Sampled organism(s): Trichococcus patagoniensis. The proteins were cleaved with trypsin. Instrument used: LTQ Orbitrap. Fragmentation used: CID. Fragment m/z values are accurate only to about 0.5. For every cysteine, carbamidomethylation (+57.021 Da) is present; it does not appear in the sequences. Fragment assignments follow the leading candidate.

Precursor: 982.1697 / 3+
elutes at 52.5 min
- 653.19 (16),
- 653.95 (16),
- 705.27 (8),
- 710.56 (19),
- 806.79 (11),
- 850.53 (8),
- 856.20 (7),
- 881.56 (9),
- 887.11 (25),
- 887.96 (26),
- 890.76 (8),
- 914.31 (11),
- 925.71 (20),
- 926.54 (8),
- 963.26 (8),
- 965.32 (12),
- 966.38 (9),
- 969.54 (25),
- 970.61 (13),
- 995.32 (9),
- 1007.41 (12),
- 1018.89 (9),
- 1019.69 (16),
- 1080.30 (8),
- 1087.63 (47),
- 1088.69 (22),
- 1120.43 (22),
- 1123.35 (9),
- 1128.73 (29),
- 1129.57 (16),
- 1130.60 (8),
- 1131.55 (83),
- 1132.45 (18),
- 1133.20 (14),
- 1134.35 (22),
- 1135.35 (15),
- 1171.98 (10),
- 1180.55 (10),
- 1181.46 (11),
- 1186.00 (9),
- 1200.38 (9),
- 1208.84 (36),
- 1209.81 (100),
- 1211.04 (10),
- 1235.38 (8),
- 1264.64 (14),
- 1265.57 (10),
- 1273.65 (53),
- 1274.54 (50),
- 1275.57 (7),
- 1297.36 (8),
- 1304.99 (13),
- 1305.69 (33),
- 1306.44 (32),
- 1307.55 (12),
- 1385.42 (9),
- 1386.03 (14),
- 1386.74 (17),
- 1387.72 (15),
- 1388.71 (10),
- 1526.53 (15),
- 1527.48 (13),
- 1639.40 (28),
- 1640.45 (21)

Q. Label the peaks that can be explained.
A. y_5 = 705.27, y_7 +ME = 965.32, y_8 +D = 1080.30, y_10 +PK = 1305.69, y_13++ +YEL = 856.20, y_15++ +IN = 969.54, y_16++ +V = 1018.89, y_17++ +H = 1087.63, y_18++ +S = 1131.55, y_19++ +V = 1180.55, y_21++ +EG = 1273.65, y_23+++ +DI = 925.71, y_24+++ +I = 963.26, b_10 = 1007.41, b_14 = 1526.53, b_24++ = 1386.03, b_11 or b_20++ = 1120.43, y_20++ or y_9 = 1208.84, y_7 iso1 = 966.38, b_14 iso1 = 1527.48

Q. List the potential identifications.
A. {"GIDIEGVSHVINYELPKDMEFFVHR": 0.99}

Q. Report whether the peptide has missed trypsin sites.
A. Missed sites: 1, after K17.

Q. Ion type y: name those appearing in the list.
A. y5, y7, y8, y10, y13, y15, y16, y17, y18, y19, y21, y23 and y24.

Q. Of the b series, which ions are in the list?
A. b10, b14 and b24.

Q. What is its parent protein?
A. DEAD-box ATP-dependent RNA helicase CshB (cshB, A0A2T5ILC8), residues 305 to 329.